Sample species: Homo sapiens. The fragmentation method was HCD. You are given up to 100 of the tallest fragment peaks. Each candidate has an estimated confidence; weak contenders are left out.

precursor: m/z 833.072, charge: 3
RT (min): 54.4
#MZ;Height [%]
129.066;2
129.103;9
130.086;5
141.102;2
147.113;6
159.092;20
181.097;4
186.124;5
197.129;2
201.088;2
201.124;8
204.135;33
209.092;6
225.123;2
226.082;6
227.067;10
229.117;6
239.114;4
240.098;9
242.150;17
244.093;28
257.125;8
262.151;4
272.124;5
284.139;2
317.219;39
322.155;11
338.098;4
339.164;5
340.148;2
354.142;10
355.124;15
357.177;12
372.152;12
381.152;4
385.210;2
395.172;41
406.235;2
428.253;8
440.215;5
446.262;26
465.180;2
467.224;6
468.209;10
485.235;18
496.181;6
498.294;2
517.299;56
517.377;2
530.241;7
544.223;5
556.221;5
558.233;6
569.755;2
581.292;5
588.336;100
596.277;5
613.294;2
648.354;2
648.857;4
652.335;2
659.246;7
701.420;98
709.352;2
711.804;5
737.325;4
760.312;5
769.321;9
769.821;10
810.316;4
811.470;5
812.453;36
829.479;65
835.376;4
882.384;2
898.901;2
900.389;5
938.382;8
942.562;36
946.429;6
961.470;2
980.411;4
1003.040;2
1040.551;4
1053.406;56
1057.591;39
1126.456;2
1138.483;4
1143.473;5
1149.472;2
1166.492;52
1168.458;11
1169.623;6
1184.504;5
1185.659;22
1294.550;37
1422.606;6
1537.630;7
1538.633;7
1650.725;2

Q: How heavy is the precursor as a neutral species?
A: A neutral mass of 2496.194 Da follows from (m/z − 1.00728) × 3.

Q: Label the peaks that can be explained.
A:
| m/z | ion |
|---|---|
| 129.10 | y1-H2O |
| 130.09 | y1-NH3 |
| 147.11 | y1 |
| 159.09 | imm W |
| 186.12 | y2-H2O |
| 201.09 | AE internal |
| 201.12 | DL-CO internal |
| 204.14 | y2 |
| 209.09 | b2-H2O |
| 229.12 | DL internal |
| 242.15 | LQ internal |
| 244.09 | QD internal |
| 257.13 | QQ internal |
| 272.12 | AAE internal |
| 284.14 | PW internal |
| 317.22 | y3 |
| 357.18 | QDL internal |
| 372.15 | QQD internal |
| 381.15 | DHQ internal |
| 385.21 | LAAE internal |
| 395.17 | b3-H2O |
| 406.24 | y8-H2O^2 |
| 428.25 | y4-H2O |
| 446.26 | y4 |
| 465.18 | WYD internal |
| 485.24 | QDLQ internal |
| 496.18 | DHQD internal |
| 517.30 | y5 |
| 558.23 | b4-H2O |
| 588.34 | y6 |
| 648.35 | y12-H2O^2 |
| 701.42 | y7 |
| 711.80 | b11-H2O^2 |
| 769.32 | b12-H2O^2 |
| 769.82 | b12-NH3^2 |
| 810.32 | b6-H2O |
| 811.47 | y8-H2O |
| 812.45 | y8-NH3 |
| 829.48 | y8 |
| 898.90 | b14^2 |
| 938.38 | b7-H2O |
| 942.56 | y9 |
| 946.43 | b15-H2O^2 |
| 1053.41 | b8-H2O |
| 1057.59 | y10 |
| 1166.49 | b9-H2O |
| 1184.50 | b9 |
| 1185.66 | y11 |
| 1294.55 | b10-H2O |
| 1422.61 | b11-H2O |
| 1537.63 | b12-H2O |
| 1538.63 | b12-NH3 |
| 1650.73 | b13-H2O |

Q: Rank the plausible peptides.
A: EPWYDHQDLQQDLQLAAELGK (99%)

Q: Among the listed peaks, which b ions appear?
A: b9 and b14.

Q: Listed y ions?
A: y1, y2, y3, y4, y5, y6, y7, y8, y9, y10 and y11.

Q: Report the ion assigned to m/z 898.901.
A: For m/z 898.901, the assignment is b14^2: the first 14 residues (EPWYDHQDLQQDLQ), charge 2+.

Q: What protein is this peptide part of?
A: Cerebellar degeneration-related protein 2 (CDR2, Q01850), residues 16 to 36.